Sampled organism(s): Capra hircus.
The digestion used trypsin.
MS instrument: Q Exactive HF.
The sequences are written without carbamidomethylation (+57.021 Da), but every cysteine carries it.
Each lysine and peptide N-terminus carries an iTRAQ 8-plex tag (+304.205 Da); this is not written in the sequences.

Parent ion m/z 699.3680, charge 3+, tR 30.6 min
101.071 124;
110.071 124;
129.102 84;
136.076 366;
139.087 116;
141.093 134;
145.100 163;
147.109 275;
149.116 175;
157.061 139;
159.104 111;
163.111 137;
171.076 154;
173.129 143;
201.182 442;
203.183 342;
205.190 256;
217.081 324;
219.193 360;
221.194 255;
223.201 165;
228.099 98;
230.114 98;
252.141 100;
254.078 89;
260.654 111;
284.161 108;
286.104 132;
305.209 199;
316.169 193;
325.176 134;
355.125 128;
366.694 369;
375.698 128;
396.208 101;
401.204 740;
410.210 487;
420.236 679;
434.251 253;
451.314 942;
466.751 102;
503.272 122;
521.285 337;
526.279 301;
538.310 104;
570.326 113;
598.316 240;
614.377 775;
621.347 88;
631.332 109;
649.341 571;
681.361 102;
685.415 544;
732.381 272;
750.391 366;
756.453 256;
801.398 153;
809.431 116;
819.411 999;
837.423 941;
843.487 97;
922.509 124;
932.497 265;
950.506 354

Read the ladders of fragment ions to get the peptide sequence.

The precursor's neutral mass is 2095.082 Da, given m/z 699.3680 and charge 3+.

With water plus a proton (19.018) as the starting point, the y ladder from the C-terminus reads:
y1 451.314: +432.296 = K(+304.21)
y2 614.377: +163.063 = Y
y3 685.415: +71.038 = A
y4 756.453: +71.038 = A
y5 843.487: +87.034 = S
Final y -> MH+: 1252.60 = an unread stretch

b series read N-terminus first; origin at a proton (1.007):
b1 420.236: +419.229 = D with the terminal +304.21
b2 521.285: +101.049 = T
b3 649.341: +128.056 = Q
b4 750.391: +101.050 = T
b5 837.423: +87.032 = S
b6 950.506: +113.083 = L/I

From b 950.506, y 843.487 and the neutral mass: 303.10 = an unread stretch

So far the sequence reads DTQTSL(303.10 Da)SAAYK, with masses in place of the unread parts. L stands for leucine or isoleucine, which have the same mass.

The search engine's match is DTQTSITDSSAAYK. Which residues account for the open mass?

- TDS: calculated 303.107, observed 303.10
The whole peptide comes to 2095.089 Da, against 2095.082 measured.

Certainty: firm, 99%
Peaks accounted for:
101.071 imm. Q
136.076 imm. Y
217.081 internal TD
230.114 internal TQ
305.209 tag ion
420.236 b1
451.314 y1
503.272 b2-H2O
521.285 b2
614.377 y2
621.347 a3
631.332 b3-H2O
649.341 b3
685.415 y3
732.381 b4-H2O
750.391 b4
756.453 y4
809.431 a5
819.411 b5-H2O
837.423 b5
843.487 y5
922.509 a6
932.497 b6-H2O
950.506 b6